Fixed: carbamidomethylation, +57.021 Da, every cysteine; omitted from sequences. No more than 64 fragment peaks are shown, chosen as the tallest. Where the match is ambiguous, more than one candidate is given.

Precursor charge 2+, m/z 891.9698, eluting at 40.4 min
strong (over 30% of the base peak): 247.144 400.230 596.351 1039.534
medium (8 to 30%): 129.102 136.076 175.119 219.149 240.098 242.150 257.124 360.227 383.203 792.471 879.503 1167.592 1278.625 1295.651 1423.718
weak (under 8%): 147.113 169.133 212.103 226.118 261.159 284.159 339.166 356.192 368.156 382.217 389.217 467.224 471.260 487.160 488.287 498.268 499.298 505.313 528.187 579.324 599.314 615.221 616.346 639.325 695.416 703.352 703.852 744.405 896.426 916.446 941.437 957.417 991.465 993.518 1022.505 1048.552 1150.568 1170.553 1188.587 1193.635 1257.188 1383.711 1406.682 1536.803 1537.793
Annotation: y1 175.119 | y3 400.230 | y4 499.298 | y5 596.351 | y6 695.416 | y7 792.471 | y8 879.503 | y9 1039.534 | y10 1167.592 | y11 1295.651 | y12 1423.718 | y13 1536.803 | b2 247.144 | b3 360.227 | b4 488.287 | b5 616.346 | b6 744.405 | b8 991.465 | b12 1383.711 | y3-H2O 382.217 | y3-NH3 383.203 | y5-NH3 579.324 | y9-NH3 1022.505 | y10-NH3 1150.568 | y11-NH3 1278.625 | y11-H2O(2+) 639.325 | y12-NH3 1406.682 | y12-H2O(2+) 703.352 | b4-NH3 471.260 | b5-NH3 599.314 | b10-NH3 1170.553 | a2 219.149 | int. PQ 226.118 | int. LQ 242.150 | int. QQ 257.124 | int. FL 261.159 | int. SPV 284.159 | int. FLQ 389.217 | int. LQQQ 498.268
Assignment: VFLQQQCSPVPVPQR (99%)
PTMs: only the fixed ones
Error: +0.2 ppm
Share of listed intensity explained: 86%
Cleavages seen: 12 of 14
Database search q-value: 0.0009
Observed mass: 1781.925 Da
Residues whose order the peaks leave open: V1-F2, P13-Q14

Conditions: Proteolytic enzyme: trypsin. The instrument used was Q Exactive HF.